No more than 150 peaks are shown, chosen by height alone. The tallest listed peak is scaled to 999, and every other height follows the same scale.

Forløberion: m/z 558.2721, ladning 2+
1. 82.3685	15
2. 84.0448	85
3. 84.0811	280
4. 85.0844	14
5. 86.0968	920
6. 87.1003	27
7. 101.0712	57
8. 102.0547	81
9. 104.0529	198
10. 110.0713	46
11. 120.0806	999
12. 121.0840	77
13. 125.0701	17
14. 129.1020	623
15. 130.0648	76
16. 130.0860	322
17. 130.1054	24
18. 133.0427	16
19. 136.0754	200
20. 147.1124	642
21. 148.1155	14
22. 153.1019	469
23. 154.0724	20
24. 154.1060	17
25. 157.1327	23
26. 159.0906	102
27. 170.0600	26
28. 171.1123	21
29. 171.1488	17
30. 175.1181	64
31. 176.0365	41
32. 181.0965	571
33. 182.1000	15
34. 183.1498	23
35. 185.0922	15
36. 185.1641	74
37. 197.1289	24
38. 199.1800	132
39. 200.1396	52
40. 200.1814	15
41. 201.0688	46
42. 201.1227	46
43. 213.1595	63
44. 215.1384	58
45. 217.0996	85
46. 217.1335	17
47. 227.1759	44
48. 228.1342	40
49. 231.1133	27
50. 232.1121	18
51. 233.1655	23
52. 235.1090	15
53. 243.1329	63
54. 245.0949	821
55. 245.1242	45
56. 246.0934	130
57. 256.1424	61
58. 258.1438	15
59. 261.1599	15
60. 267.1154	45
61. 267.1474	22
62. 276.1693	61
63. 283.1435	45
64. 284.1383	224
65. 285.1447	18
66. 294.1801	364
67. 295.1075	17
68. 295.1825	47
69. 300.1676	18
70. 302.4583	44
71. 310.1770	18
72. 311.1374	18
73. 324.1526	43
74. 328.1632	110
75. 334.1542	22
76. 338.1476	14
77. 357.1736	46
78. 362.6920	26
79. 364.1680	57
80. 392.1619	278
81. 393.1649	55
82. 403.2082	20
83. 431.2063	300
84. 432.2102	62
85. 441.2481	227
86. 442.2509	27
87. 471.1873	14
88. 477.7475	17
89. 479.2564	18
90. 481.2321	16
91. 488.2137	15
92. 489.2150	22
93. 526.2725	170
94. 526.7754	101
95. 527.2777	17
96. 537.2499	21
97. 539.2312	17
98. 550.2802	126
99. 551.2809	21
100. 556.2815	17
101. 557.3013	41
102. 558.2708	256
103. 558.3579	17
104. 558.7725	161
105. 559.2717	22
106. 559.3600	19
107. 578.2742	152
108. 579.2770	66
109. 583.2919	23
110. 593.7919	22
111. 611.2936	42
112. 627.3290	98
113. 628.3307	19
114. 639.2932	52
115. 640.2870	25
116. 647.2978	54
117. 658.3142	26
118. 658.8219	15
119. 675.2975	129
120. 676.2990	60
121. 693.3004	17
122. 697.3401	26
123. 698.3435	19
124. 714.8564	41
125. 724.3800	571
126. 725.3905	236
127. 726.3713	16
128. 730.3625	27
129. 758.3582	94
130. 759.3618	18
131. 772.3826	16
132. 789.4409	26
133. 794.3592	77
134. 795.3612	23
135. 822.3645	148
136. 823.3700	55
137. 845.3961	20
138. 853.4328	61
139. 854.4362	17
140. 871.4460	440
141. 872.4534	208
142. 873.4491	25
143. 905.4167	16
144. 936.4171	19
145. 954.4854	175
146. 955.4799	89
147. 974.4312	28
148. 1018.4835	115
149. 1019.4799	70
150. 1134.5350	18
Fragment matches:
147.1124,y1 +K
294.1801,y2 +F
441.2481,y3 +F
627.3290,y4 +W
724.3800,y5 +P
362.6920,y5 2+
871.4460,y6 +F
1018.4835,y7 +M(+15.99)
245.0949,b2 +PM(+15.99)
392.1619,b3 +F
489.2150,b4 +P
675.2975,b5 +W
822.3645,b6 +F
129.1020,y1-H2O
130.0860,y1-NH3
276.1693,y2-H2O
954.4854,y7-CH4SO
181.0965,b2-CH4SO
328.1632,b3-CH4SO
611.2936,b5-CH4SO
217.0996,a2
364.1680,a3
647.2978,a5
526.2725,p-CH4SO 2+
558.2708,p 2+
256.1424,int PW-CO
284.1383,int PW
334.1542,int WF
431.2063,int FPW
578.2742,int FPWF
84.0811,imm K-NH3
104.0529,imm M
120.0806,imm F
159.0906,imm W
85.0844,imm K-NH3 13C
121.0840,imm F 13C
130.1054,y1-H2O 13C
148.1155,y1 13C
182.1000,b2-CH4SO 13C
285.1447,int PW 13C
295.1825,y2 13C
393.1649,b3 13C
432.2102,int FPW 13C
442.2509,y3 13C
526.7754,p-CH4SO 2+ 13C
527.2777,p-CH4SO 2+ 13C2
558.7725,p 2+ 13C
559.2717,p 2+ 13C2
579.2770,int FPWF 13C
628.3307,y4 13C
676.2990,b5 13C
823.3700,b6 13C
872.4534,y6 13C
873.4491,y6 13C2
1019.4799,y7 13C
Call: PM(+15.99)FPWFFK
Certainty: 0.99
Mods: oxidation on M2
Theoretical neutral mass: 1114.5310 Da
Mass error: -1.2 ppm
Backbone bonds with an ion: 7 of 7
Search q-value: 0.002
Residues the ladder does not order: none

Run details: The origin of the sample is Nasonia vitripennis. Protease: trypsin. Source instrument: Q Exactive HF.